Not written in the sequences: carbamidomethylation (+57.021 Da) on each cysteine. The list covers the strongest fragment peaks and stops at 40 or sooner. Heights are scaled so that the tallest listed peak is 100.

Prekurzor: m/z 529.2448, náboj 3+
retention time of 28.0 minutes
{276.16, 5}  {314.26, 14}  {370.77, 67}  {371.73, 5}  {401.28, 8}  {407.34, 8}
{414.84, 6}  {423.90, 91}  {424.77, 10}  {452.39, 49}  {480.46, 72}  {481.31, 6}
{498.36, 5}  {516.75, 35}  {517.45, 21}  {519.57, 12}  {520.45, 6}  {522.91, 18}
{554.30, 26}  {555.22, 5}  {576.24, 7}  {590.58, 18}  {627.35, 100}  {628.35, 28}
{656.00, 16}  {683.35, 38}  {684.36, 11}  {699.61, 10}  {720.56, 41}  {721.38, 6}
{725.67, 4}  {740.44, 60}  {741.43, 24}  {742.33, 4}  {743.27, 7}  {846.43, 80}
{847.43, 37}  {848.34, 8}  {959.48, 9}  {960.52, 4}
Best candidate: REDPEIYEFMEK (0.99)
Modified residues: none | Calculated mass: 1584.7130 Da | Precursor mass error: -0.3 ppm | Share of listed intensity explained: 87% | Bonds covered: 9 of 11 | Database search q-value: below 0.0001 | Residues whose order the peaks leave open: R1-D3
Annotation: y2+ (276.16), y3+ (407.34), y4+ (554.30), y5+ (683.35), y6+ (846.43), y6++ (423.90), y7+ (959.48), y7++ (480.46), b3+ (401.28), b4+ (498.36), b5+ (627.35), b5++ (314.26), b6+ (740.44), b6++ (370.77), b7++ (452.39), b8++ (516.75), b9++ (590.58), b10++ (656.00), b11++ (720.56), y6-H2O++ (414.84), y4+ isotope (555.22), b5+ isotope (628.35), y5+ isotope (684.36), b6+ isotope (741.43), y6+ isotope (847.43), y7+ isotope (960.52)

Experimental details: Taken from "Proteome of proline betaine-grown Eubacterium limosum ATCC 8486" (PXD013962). Sample species: Eubacterium limosum. The protease here was trypsin. Which instrument? Orbitrap Fusion. Fragment tolerance: 0.5 m/z.